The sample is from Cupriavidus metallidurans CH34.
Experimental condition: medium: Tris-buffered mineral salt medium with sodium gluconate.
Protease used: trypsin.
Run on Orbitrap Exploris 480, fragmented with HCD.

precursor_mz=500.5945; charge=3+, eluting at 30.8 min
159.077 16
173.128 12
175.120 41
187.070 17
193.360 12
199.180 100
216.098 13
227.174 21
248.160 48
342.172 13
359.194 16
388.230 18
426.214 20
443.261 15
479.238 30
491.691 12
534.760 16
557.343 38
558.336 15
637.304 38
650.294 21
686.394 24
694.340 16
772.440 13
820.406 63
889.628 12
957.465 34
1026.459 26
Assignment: ILSTQHGLSADETK (confidence 0.90)
PTMs: none | Elemental formula: C63H106N18O24 | Precursor mass error: -0.7 ppm | Matched intensity: 58% | Cleavages seen: 5 of 13 | Measured neutral mass: 1498.762 Da | Cleavage: one end was not made by the enzyme | Residues whose order the peaks leave open: S3-Q5, G7-L8, S9-E12, T13-K14
Peak annotations: [(159.08, "internal SA"), (187.07, "internal AD"), (199.18, "a2"), (227.17, "b2"), (248.16, "y2"), (359.19, "y3-H2O"), (479.24, "y9++"), (534.76, "y10-NH3++"), (637.30, "y12++"), (650.29, "y6"), (820.41, "y8"), (957.47, "y9")]